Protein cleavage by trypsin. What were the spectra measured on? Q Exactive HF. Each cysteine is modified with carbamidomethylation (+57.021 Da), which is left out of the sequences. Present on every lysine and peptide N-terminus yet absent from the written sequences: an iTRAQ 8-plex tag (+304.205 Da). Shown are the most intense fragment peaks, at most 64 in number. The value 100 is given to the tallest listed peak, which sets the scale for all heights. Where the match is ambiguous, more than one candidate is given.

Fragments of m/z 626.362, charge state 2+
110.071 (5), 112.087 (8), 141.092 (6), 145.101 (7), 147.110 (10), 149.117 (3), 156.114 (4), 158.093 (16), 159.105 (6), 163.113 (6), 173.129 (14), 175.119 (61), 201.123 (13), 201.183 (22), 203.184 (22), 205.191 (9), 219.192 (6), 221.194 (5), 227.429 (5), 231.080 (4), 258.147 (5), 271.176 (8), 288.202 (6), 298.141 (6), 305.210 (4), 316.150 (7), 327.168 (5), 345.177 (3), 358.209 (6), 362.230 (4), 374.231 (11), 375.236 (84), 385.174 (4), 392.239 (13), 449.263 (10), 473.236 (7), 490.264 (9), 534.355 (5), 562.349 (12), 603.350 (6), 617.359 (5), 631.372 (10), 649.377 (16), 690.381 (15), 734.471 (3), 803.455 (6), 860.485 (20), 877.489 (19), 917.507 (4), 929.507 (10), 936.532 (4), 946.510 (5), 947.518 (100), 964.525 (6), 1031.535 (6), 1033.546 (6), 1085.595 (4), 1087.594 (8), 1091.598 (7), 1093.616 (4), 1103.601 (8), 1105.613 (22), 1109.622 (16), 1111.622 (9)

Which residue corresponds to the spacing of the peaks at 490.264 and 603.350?
The peaks are 113.086 apart, matching leucine or isoleucine (L/I) with residue mass 113.084.

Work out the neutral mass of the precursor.
1250.709 Da, which is the difference m/z − 1.00728 multiplied by 2.

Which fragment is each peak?
175.119 (y1 +R) | 288.202 (y2 +L) | 375.236 (y3 +S) | 490.264 (y4 +D) | 603.350 (y5 +L) | 690.381 (y6 +S) | 803.455 (y7 +L) | 860.485 (y8 +G) | 392.239 (b1 +S) | 449.263 (b2 +G) | 562.349 (b3 +L) | 649.377 (b4 +S) | 877.489 (b6 +LD) | 964.525 (b7 +S) | 158.093 (y1-NH3) | 271.176 (y2-NH3) | 358.209 (y3-NH3) | 473.236 (y4-NH3) | 631.372 (b4-H2O) | 946.510 (b7-H2O) | 534.355 (a3) | 936.532 (a7) | 617.359 (prec-H2O++) | 173.129 (int(LS-CO)) | 201.123 (int(LS)) | 258.147 (int(GLS)) | 298.141 (int(SLD-H2O)) | 316.150 (int(SLD)) | 112.087 (imm R-NH3) | 305.210 (whole tag)

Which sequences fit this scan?
SGLSLDSLR
Estimated confidence: secure

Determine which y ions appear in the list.
y1, y2, y3, y4, y5, y6, y7 and y8.

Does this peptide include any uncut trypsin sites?
Missed cleavages: none.

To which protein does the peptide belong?
DNA-directed RNA polymerase subunit (POLR1A, A0A452F461), residues 1191 to 1199.